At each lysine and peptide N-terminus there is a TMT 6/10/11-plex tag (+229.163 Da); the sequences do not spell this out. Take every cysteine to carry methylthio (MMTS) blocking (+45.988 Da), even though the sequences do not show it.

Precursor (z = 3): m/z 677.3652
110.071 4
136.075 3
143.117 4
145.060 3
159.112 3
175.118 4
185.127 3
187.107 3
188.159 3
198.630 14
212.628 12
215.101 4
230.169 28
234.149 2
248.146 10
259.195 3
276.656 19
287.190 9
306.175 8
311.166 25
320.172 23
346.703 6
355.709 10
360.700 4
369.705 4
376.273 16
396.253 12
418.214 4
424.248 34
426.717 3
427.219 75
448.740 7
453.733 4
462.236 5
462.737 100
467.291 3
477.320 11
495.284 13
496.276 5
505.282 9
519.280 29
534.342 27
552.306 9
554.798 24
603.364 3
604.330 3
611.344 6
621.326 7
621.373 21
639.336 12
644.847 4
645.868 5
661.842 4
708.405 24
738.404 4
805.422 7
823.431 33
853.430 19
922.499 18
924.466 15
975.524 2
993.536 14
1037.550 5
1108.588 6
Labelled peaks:
110.071,imm. H
145.060,internal-GS
159.112,internal-SV-CO
185.127,internal-AI
187.107,internal-SV
212.628,b2++
215.101,internal-VD
230.169,tag ion
248.146,b3++
259.195,a1
276.656,b4++
287.190,b1
311.166,b5-H2O++
320.172,b5++
360.700,b6-H2O++
369.705,b6++
376.273,y1
396.253,a2
418.214,b7-H2O++
424.248,b2
427.219,b7++
453.733,b8-H2O++
462.737,b8++
467.291,a3
477.320,y2
495.284,b3
519.280,b9++
534.342,y3
552.306,b4
554.798,b10++
603.364,y4-H2O
604.330,b11++
611.344,a5
621.326,b5-H2O
621.373,y4
639.336,b5
661.842,b12++
708.405,y5
738.404,b6
805.422,y6-H2O
823.431,y6
853.430,b7
922.499,y7
924.466,b8
975.524,y8-H2O
993.536,y8
1037.550,b9
1108.588,b10
Peptide call: GHAGSVDAIAVDSSGTK (99%)
Modifications: only the fixed ones | Formula: C80[13C]8H146N22[15N]2O30 | Calculated monoisotopic mass: 2029.0846 Da | Intensity explained: 89% | Cleavages seen: 16 of 16 | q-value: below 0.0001 | Species: Rattus norvegicus | Order taken from the database: none

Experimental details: The study covers Mus musculus and Rattus norvegicus. The digestion used trypsin. The mass spectrometer was Q Exactive HF.